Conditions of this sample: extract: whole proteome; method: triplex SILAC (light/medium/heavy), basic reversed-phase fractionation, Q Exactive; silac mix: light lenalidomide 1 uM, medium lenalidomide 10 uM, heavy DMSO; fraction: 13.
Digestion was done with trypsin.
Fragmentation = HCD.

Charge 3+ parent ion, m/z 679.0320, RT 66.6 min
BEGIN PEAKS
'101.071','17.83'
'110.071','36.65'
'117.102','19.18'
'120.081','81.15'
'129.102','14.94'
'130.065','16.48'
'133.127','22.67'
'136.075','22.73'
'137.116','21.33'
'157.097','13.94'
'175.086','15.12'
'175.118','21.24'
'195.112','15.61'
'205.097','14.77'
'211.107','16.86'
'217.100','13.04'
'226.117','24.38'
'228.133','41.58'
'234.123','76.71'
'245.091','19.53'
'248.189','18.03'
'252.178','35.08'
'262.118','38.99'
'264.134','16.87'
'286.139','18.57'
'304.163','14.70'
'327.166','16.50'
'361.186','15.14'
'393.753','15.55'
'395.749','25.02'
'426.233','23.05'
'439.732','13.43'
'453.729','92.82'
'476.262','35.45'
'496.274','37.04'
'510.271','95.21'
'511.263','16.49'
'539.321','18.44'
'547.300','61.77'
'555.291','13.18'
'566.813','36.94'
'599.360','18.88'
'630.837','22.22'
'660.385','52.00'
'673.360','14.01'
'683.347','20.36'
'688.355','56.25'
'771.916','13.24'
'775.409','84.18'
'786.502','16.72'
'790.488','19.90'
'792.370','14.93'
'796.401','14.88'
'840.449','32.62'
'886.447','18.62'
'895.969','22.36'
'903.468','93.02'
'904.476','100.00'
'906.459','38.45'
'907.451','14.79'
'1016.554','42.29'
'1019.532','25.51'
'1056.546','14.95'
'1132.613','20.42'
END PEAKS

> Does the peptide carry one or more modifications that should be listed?
No, there is none to report.

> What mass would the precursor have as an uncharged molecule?
From (m/z − 1.00728) × 3 we get 2034.074 Da.

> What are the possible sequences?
{"VQQHRQEIIQDLAAMVR": "99%"}

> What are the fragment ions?
101.071 imm. Q | 110.071 imm. H | 175.118 y1 | 211.107 b2-NH3 | 228.133 b2 | 453.729 b7++ | 476.262 y4 | 510.271 b8++ | 547.300 y5 | 566.813 b9++ | 630.837 b10++ | 660.385 y6 | 673.360 p-NH3+++ | 688.355 b11++ | 771.916 y13++ | 775.409 y7 | 840.449 y14++ | 886.447 y8-NH3 | 895.969 y15-NH3++ | 903.468 y8 | 904.476 y15++ | 906.459 b7 | 1016.554 y9 | 1019.532 b8 | 1132.613 b9

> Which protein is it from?
Protein argonaute-2 (AGO2, Q9UKV8), residues 631 to 647.

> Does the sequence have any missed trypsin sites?
The number of missed sites is 1: after R5.